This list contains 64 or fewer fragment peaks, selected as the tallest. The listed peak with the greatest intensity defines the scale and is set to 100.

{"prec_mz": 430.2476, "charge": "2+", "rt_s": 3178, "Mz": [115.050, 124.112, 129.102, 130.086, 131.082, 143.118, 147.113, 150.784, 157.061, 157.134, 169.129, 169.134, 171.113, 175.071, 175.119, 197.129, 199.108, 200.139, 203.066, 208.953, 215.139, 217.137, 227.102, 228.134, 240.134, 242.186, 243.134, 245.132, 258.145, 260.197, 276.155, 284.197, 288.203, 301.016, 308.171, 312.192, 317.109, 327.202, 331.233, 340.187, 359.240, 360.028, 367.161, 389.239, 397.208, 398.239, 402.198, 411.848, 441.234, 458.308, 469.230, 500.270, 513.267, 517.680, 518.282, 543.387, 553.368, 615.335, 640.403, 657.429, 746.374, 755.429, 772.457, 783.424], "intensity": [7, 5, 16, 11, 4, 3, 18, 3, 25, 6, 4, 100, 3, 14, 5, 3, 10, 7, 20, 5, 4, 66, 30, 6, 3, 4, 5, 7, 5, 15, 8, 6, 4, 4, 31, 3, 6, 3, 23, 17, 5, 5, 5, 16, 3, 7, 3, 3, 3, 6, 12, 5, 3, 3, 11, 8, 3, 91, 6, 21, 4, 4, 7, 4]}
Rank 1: SDNLVALK (confidence 99%)
Modifications: none; Elemental formula: C37H66N10O13; Monoisotopic mass: 858.4811 Da; Precursor error: -0.5 ppm; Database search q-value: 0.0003; Precursor neutral mass: 858.481 Da; Residues whose order the peaks leave open: L4-V5
Interpreted peaks:
147.113  y1
260.197  y2
331.233  y3
543.387  y5
657.429  y6
772.457  y7
203.066  b2
317.109  b3
129.102  y1-H2O
130.086  y1-NH3
242.186  y2-H2O
640.403  y6-NH3
755.429  y7-NH3
175.071  a2
284.197  int. LVA
327.202  int. NLV
398.239  int. NLVA

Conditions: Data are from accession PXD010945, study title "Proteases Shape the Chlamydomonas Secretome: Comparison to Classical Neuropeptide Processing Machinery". Organism: Chlamydomonas reinhardtii. Recorded for this sample: material: soluble secretome of mating gametes; extract: SDS-PAGE gel slice, tryptic digest. The proteins were cleaved with trypsin. The mass spectrometer used for acquisition was Orbitrap Fusion.